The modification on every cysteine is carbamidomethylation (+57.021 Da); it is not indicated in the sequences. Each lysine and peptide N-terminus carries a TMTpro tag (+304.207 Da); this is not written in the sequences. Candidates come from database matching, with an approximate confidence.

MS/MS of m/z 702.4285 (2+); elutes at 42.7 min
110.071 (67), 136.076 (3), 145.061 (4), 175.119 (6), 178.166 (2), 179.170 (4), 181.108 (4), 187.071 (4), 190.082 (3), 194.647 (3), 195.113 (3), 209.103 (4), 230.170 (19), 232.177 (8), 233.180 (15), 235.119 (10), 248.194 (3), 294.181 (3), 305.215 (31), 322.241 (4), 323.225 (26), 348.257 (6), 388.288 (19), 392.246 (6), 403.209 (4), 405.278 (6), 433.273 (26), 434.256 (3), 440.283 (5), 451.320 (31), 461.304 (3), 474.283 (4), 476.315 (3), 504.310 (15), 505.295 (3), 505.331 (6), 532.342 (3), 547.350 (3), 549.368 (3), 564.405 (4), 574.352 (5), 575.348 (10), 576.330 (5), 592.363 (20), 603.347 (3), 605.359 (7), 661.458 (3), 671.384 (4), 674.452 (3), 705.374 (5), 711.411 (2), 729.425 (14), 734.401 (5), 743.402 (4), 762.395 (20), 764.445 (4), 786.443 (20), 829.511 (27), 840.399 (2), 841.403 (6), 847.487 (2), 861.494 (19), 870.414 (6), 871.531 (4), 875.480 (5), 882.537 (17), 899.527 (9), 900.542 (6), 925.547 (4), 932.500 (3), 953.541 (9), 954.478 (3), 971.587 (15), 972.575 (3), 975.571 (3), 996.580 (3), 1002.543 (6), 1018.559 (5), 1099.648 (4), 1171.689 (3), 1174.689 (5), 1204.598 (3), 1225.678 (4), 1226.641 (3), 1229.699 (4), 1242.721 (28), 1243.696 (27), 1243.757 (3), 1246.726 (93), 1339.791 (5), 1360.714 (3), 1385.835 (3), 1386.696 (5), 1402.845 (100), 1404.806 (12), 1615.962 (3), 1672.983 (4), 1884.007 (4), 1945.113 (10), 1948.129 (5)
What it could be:
  QAAE(-18.01)GPLK	fairly confident, 90%
Mods: dehydration on E4 | Elemental formula: C51[13C]14H108N12[15N]4O17 | Theoretical neutral mass: 1402.8429 Da | Error: -0.4 ppm | Backbone bonds with an ion: 6 of 7 | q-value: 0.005
Fragment assignments: {"cleaved tag": 305.215, "a1": 405.278, "b1": 433.273, "y1": 451.320, "a2": 476.315, "b2": 504.310, "a3": 547.350, "y2": 564.405, "b3": 575.348, "y3": 661.458, "b5": 743.402, "y5": 829.511, "y6-H2O": 882.537, "y6": 900.542, "a7": 925.547, "b7": 953.541, "y7": 971.587}

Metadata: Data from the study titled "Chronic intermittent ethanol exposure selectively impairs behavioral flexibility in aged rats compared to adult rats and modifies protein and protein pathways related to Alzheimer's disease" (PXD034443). Species of origin: Rattus norvegicus. Proteolysis: trypsin. Instrument for these spectra: Q Exactive HF.